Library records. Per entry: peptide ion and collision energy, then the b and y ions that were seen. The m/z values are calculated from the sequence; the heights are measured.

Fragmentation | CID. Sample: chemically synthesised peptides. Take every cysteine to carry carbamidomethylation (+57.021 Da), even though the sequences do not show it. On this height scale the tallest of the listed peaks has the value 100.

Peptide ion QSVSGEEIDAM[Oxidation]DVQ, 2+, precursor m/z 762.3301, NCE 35
246.145 2 y_2
315.166 5 b_3
361.172 6 y_3
402.198 4 b_4
459.220 1 b_5
508.207 15 y_4
579.244 18 y_5
588.262 21 b_6
694.271 91 y_6
717.305 24 b_7
807.355 24 y_7
830.389 93 b_8
936.398 27 y_8
945.416 26 b_9
1016.453 19 b_10
1065.440 2 y_9
1122.462 12 y_10
1163.489 22 b_11
1209.494 12 y_11
1278.515 18 b_12
1377.584 100 b_13

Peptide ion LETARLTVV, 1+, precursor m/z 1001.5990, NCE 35
415.219 3 b_4
571.320 22 b_5
587.388 4 y_5
658.425 7 y_6
684.404 12 b_6
759.472 100 y_7
785.452 16 b_7
884.520 86 b_8
888.515 1 y_8

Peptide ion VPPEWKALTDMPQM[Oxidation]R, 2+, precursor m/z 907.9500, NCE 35
423.224 4 b_4
547.266 17 y_4
609.303 17 b_5
678.306 72 y_5
696.842 8 y_11++
737.398 11 b_6
761.363 2 y_12++
793.333 13 y_6
808.435 9 b_7
809.889 21 y_13++
858.416 100 y_14++
894.381 9 y_7
921.519 15 b_8
1007.465 17 y_8
1022.567 11 b_9
1078.502 30 y_9
1137.594 66 b_10
1206.597 13 y_10
1268.634 21 b_11
1392.676 8 y_11
1521.719 4 y_12
1618.772 17 y_13

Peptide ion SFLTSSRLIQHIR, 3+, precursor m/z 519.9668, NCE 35
235.108 12 b_2
348.192 3 b_3
425.262 2 y_3
446.748 1 b_8++
449.239 2 b_4
503.290 1 b_9++
511.815 6 y_8++
553.320 5 y_4
555.331 11 y_9++
605.854 34 y_10++
662.396 100 y_11++
666.405 1 y_5
735.931 1 y_12++
892.489 2 b_8

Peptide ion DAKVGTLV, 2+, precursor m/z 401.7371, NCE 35
118.086 11 y_1
187.071 34 b_2
231.170 12 y_2
315.166 21 b_3
332.218 4 y_3
343.198 16 b_7++
344.224 3 y_7++
389.239 15 y_4
414.235 19 b_4
471.256 6 b_5
488.308 47 y_5
572.304 15 b_6
616.403 87 y_6
685.388 100 b_7